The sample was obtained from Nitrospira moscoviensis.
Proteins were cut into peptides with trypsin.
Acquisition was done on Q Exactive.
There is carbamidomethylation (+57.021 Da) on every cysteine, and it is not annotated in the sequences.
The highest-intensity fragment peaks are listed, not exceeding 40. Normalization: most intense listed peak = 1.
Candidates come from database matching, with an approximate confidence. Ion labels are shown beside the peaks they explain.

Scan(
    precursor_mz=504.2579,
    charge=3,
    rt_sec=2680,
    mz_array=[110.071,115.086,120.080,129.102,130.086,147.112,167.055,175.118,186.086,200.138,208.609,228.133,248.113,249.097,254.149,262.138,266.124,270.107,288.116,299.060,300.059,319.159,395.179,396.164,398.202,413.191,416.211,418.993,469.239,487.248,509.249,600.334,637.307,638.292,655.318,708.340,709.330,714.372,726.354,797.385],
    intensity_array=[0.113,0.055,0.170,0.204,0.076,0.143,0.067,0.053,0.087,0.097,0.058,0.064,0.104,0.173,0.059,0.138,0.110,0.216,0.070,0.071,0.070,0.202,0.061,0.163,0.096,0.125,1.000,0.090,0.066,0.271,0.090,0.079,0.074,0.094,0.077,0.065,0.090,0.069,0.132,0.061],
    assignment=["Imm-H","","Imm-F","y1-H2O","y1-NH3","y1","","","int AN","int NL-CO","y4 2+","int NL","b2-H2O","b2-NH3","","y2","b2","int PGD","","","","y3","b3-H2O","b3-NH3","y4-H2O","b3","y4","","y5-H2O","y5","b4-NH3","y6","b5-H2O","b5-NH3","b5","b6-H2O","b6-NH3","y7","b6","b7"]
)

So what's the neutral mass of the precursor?
First m/z − 1.00728, then × 3: 1509.752 Da.

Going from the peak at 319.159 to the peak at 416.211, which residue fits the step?
They sit 97.052 apart, and that matches proline (P) (residue mass 97.053).

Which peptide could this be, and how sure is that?
QHFLEAANLAPGDK
Probability: 99%

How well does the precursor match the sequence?
Calculated m/z 504.2598 implies an error of -3.8 ppm.